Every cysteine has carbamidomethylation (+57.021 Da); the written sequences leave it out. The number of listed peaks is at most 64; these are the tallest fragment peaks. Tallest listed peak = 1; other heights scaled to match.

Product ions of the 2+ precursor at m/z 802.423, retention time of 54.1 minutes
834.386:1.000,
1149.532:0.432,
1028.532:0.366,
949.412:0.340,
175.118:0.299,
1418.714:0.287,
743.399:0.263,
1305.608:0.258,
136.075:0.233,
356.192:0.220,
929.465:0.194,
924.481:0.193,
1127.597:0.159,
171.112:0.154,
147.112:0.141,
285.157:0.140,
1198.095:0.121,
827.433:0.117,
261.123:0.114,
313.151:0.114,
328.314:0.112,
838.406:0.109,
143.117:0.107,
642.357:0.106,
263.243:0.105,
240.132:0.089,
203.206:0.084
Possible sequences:
1. GKGFSVVADTPELQR (99%)
PTMs: none
Elemental formula: C70H114N20O23
Calculated monoisotopic mass: 1602.8366 Da
Cleavages seen: 7 of 14
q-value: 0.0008
Protein: LIM and SH3 domain protein 1 (LASP1, Q14847)
Protein positions: 95-109
Order not fixed by the main ion series: G1-K2, G3-S5, A8-D9, P11-Q14
Labelled peaks:
834.386:1.000 (none),
1149.532:0.432 (none),
1028.532:0.366 (y9),
949.412:0.340 (none),
175.118:0.299 (y1),
1418.714:0.287 (y13),
743.399:0.263 (y6),
1305.608:0.258 (none),
136.075:0.233 (none),
356.192:0.220 (none),
929.465:0.194 (y8),
924.481:0.193 (none),
1127.597:0.159 (y10),
171.112:0.154 (none),
147.112:0.141 (none),
285.157:0.140 (none),
1198.095:0.121 (none),
827.433:0.117 (none),
261.123:0.114 (none),
313.151:0.114 (none),
328.314:0.112 (none),
838.406:0.109 (none),
143.117:0.107 (none),
642.357:0.106 (y5),
263.243:0.105 (none),
240.132:0.089 (none),
203.206:0.084 (none)

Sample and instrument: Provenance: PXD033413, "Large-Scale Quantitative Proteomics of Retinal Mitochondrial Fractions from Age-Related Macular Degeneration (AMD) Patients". Derived from Homo sapiens. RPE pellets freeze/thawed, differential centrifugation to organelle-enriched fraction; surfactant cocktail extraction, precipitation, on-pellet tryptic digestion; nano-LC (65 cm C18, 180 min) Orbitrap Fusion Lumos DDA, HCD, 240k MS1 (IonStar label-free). The proteins underwent trypsin digestion. Instrument: Orbitrap Fusion Lumos.